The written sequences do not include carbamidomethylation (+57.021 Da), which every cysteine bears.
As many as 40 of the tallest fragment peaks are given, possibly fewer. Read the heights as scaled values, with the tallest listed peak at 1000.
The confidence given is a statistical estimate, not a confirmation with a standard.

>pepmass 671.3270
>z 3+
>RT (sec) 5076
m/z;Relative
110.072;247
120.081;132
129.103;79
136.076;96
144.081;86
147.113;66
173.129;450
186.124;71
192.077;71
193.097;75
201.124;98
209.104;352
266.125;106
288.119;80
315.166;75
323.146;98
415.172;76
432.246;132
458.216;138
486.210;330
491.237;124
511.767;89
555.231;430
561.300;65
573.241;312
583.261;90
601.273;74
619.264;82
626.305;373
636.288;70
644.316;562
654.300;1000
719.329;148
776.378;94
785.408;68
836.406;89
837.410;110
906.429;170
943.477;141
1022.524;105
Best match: SINFLHQVCHDQTPSTK
Match confidence: 90%
Mods: only the fixed ones
Precursor mass error: +0.5 ppm
Matched intensity: 24%
Cleavages seen: 6 of 16
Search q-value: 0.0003
Protein: Tubulin gamma complex component 3 (TUBGCP3, A0A8V0YDA9)
Position in protein: 589-605
Protein's organism: Gallus gallus
Observed mass: 2010.959 Da
Order not fixed by the main ion series: S1-I2, F4-L5, H6-H10, D11-T13, P14-T16
Fragment ions: a2+ at 173.129; imm. H at 110.072; y15++ at 906.429; y12++ at 719.329; imm. F at 120.081; y4+ at 432.246; b2+ at 201.124; y7+ at 776.378; y1-H2O+ at 129.103; b3+ at 315.166; y1+ at 147.113

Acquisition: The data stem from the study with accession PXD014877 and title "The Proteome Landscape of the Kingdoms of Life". Recorded for this sample: organism: Gallus gallus; fraction: high-pH fraction 7. Proteins were subjected to digestion with trypsin. Instrument = Q Exactive; fragmentation = HCD.